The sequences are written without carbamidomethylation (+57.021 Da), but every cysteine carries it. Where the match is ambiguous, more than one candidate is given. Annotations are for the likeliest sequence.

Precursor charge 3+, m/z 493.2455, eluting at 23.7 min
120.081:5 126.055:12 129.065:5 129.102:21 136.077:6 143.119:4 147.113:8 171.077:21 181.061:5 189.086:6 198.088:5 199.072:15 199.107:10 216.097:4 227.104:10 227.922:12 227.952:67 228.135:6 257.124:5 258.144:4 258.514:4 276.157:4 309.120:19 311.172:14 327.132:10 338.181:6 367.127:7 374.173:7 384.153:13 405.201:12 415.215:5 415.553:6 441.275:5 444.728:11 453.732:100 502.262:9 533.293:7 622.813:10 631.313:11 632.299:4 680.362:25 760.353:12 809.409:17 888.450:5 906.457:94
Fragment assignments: 147.11: y1+, 276.16: y2+, 405.20: y3+, 533.29: y4+, 680.36: y5+, 809.41: y6+, 906.46: y7+, 453.73: y7++, 129.10: y1-H2O+, 258.14: y2-H2O+, 888.45: y7-H2O+, 444.73: y7-H2O++, 622.81: y11-NH3++, 199.07: b2-H2O+, 327.13: b3-H2O+, 384.15: b4-H2O+, 189.09: a2+, 129.07: int. GA, 198.09: int. SQ-H2O, 199.11: int. PE-CO, 216.10: int. SQ, 227.10: int. PE, 228.14: int. GAV, 257.12: int. QGA, 374.17: int. PEF, 631.31: int. PEFKE, 760.35: int. PEFKEE, 120.08: imm F
Peptide call: ESQGAVPEFKEEK 0.99
PTMs: none
Bond coverage: 7 of 12
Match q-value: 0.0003
Source protein: Hydroxysteroid dehydrogenase-like protein 2 (Hsdl2, G5BWR7)
Protein's organism: Heterocephalus glaber
Measured neutral mass: 1476.715 Da

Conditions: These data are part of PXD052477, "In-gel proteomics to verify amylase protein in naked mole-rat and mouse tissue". Species in the dataset: Mus musculus and Heterocephalus glaber. Sample conditions: extract: in-gel tryptic digest. The proteins underwent trypsin digestion. The instrument was Orbitrap Exploris 480, and the fragmentation method was HCD.